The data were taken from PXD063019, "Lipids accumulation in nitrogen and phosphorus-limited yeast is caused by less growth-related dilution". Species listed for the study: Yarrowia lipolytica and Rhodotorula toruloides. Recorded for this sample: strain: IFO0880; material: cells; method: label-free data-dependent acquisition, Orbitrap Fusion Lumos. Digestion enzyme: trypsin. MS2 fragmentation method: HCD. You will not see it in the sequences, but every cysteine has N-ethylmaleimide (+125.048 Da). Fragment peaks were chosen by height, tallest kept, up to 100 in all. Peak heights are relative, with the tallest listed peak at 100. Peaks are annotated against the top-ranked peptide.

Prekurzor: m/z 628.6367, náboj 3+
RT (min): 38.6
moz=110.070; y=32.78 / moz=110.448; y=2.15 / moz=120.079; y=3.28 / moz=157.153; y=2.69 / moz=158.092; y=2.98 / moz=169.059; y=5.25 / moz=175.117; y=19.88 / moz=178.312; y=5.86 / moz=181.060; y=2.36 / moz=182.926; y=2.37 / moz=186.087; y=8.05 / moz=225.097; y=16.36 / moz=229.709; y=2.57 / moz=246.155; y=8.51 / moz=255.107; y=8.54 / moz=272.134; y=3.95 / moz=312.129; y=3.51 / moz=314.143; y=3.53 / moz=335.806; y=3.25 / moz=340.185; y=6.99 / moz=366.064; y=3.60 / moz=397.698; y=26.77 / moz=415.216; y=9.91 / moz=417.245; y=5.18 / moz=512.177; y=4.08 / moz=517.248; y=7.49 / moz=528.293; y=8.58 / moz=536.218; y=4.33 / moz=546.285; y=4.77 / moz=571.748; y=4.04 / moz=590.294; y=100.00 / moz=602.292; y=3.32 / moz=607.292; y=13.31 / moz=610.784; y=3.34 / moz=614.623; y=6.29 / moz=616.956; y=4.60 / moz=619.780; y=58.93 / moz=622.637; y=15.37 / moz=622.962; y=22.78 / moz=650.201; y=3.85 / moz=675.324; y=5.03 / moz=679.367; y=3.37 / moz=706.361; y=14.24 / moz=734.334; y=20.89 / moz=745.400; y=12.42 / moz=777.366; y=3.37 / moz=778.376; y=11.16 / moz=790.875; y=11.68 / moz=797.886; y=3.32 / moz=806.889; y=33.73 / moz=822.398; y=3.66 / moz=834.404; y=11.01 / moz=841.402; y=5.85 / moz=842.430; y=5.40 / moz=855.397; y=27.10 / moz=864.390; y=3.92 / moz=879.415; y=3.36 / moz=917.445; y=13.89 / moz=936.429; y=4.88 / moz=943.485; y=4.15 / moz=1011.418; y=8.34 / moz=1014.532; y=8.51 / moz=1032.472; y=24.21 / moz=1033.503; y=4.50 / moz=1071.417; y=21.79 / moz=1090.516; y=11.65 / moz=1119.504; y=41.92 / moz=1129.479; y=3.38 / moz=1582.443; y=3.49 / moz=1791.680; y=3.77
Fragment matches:
175.117 → y1 +R
417.245 → y3 +IE
546.285 → y4 +E
675.324 → y5 +E
822.398 → y6 +F
879.415 → y7 +G
936.429 → y8 +G
1033.503 → y9 +P
517.248 → y9++
1090.516 → y10 +G
778.376 → y14++
806.889 → y15++ +G
590.294 → y16+++ +R
272.134 → b2 +DR
679.367 → b6
340.185 → b6++
397.698 → b7++ +D
734.334 → b14++
790.875 → b15++ +I
855.397 → b16++ +E
158.092 → y1-NH3
797.886 → y15-H2O++
255.107 → b2-NH3
312.129 → b3-NH3
777.366 → b7-NH3
622.637 → parent-H2O+++
622.962 → parent-NH3+++
120.079 → imm. F
ID: DRGPPRDGPGGFEEIER
Certainty: confident, 99%
PTMs: none
Elemental formula: C79H122N26O28
Share of listed intensity explained: 48%
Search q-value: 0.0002
Observed mass: 1882.888 Da
Residues whose order the peaks leave open: P4-R6